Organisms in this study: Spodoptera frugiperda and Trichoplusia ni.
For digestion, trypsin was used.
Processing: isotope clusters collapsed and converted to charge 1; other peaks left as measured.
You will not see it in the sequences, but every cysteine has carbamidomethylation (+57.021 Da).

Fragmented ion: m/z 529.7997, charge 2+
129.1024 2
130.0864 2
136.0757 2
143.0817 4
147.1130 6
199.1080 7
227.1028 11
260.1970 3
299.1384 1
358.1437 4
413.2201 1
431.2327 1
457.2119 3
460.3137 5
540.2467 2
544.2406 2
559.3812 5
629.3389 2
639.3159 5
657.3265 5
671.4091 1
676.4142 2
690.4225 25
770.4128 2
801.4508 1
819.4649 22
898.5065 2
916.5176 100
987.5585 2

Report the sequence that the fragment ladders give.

Precursor: m/z 529.7997; charge: 2+; neutral mass: 1057.585 Da.

y ladder from the C-terminus, baseline water + proton = 19.018:
y1 147.1130: +128.0952 = K
y2 260.1970: +113.0840 = L/I
y4 460.3137: +200.1167 = perhaps L/I + S, or T + V (order unknown)
y5 559.3812: +99.0675 = V
y6 690.4225: +131.0413 = M
y7 819.4649: +129.0424 = E
y8 916.5176: +97.0527 = P
y9 987.5585: +71.0409 = A
From the final y ion to the whole peptide (MH+): 71.03 = A

Combined: AAPEMV(200.1167 Da)LK. These steps give only the mass of each gap. Mass does not tell L from I, so L stands for either.

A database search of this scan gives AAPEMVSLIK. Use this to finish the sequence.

The gap of 200.1167 is SL, calculated 200.116.
Total: 1057.584 Da calculated, 1057.585 Da from the precursor.

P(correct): 99%
Identified fragments:
| m/z | ion |
|---|---|
| 129.10 | y1-H2O |
| 130.09 | y1-NH3 |
| 143.08 | b2 |
| 147.11 | y1 |
| 199.11 | PE-CO internal |
| 227.10 | PE internal |
| 260.20 | y2 |
| 358.14 | PEM internal |
| 431.23 | MVSL internal |
| 457.21 | PEMV internal |
| 460.31 | y4 |
| 544.24 | PEMVS internal |
| 559.38 | y5 |
| 657.33 | PEMVSL internal |
| 690.42 | y6 |
| 801.45 | y7-H2O |
| 819.46 | y7 |
| 898.51 | y8-H2O |
| 916.52 | y8 |
| 987.56 | y9 |